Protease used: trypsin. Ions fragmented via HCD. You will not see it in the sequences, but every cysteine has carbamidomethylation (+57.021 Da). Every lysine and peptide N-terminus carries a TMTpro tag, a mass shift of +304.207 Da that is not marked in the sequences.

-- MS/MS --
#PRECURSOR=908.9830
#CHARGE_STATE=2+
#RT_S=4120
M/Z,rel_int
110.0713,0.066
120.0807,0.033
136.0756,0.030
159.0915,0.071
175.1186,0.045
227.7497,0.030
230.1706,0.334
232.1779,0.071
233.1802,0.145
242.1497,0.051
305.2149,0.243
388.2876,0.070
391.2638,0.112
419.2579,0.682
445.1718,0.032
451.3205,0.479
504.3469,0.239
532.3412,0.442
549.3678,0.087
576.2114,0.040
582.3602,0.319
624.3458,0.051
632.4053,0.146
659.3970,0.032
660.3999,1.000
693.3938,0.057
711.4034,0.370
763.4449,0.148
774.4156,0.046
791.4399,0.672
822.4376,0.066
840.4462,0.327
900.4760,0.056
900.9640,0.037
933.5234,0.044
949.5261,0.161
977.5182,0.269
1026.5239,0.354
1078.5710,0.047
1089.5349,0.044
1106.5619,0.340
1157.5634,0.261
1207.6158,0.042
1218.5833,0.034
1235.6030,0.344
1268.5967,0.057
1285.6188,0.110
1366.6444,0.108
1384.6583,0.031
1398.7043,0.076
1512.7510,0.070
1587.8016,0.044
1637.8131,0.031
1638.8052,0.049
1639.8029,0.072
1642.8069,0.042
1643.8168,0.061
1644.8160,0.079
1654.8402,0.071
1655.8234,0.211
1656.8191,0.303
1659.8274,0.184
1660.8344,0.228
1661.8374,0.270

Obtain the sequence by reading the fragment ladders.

The precursor at m/z 908.9830 with charge 2+ has a neutral mass of 1815.951 Da.

y-ion ladder, read starting at the C-terminus, from H2O plus a proton (19.018):
y1 451.3205: +432.3027 = K(+304.21)
y2 582.3602: +131.0397 = M
y3 711.4034: +129.0432 = E
y4 840.4462: +129.0428 = E
y5 1026.5239: +186.0777 = W
y6 1157.5634: +131.0395 = M
y7 1285.6188: +128.0554 = Q
y8 1398.7043: +113.0855 = L/I
How far from the last y ion to MH+? 418.25 = N with the terminal +304.21

The b-ion series, read from the N-terminus, with a start of 1.007 (one proton):
b1 419.2579: +418.2506 = N with the terminal +304.21
b2 532.3412: +113.0833 = L/I
b3 660.3999: +128.0587 = Q
b4 791.4399: +131.0400 = M
b5 977.5182: +186.0783 = W
b6 1106.5619: +129.0437 = E
b7 1235.6030: +129.0411 = E
b8 1366.6444: +131.0414 = M
What is left from the last b ion to MH+ less water: 432.30 = K(+304.21)

Match: NLQMWEEMK, calculated mass 1815.951 Da. These steps cannot tell L from I.

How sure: 99%
Matched peaks: y1 = 451.3205 | y2 = 582.3602 | y3 = 711.4034 | y4 = 840.4462 | y5 = 1026.5239 | y6 = 1157.5634 | y7 = 1285.6188 | y8 = 1398.7043 | b1 = 419.2579 | b2 = 532.3412 | b3 = 660.3999 | b4 = 791.4399 | b5 = 977.5182 | b6 = 1106.5619 | b7 = 1235.6030 | b8 = 1366.6444 | y3-H2O = 693.3938 | y4-H2O = 822.4376 | y7-NH3 = 1268.5967 | b4-NH3 = 774.4156 | b6-NH3 = 1089.5349 | b7-NH3 = 1218.5833 | a1 = 391.2638 | a2 = 504.3469 | a3 = 632.4053 | a4 = 763.4449 | a5 = 949.5261 | a6 = 1078.5710 | a7 = 1207.6158 | p-NH3++ = 900.4760 | LQ internal = 242.1497 | WEE internal = 445.1718 | MWEE internal = 576.2114 | immonium W = 159.0915 | whole tag = 305.2149